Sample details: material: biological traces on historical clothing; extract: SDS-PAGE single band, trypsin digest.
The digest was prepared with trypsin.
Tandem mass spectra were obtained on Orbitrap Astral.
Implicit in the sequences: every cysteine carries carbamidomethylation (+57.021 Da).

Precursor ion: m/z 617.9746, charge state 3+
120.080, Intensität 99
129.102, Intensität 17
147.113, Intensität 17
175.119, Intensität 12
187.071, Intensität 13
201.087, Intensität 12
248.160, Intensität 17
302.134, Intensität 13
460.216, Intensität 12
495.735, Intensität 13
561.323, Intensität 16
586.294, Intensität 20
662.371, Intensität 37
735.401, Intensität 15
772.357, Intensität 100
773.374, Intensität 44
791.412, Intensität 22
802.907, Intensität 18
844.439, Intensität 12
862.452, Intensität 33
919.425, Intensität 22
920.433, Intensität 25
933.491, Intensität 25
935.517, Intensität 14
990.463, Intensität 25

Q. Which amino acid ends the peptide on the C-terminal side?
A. K, lysine.

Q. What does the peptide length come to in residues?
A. Peptide length = 17 residues.

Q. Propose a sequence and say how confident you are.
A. {"SRVQDADFAAETAELTK": 0.99}

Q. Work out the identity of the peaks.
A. 772.357: b7, 120.080: immonium F, 662.371: y6, 862.452: y8, 990.463: b9, 933.491: y9, 920.433: b8+i, 791.412: y7, 919.425: b8, 586.294: b5, 129.102: y1-H2O, 147.113: y1, 248.160: y2, 561.323: y5, 187.071: int. DA, 302.134: int. AET, 495.735: b9^2, 201.087: int. AE, 460.216: b8^2, 844.439: y8-H2O

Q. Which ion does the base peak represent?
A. That peak, m/z 772.357, is b7: the first 7 residues (SRVQDAD), charge 1+.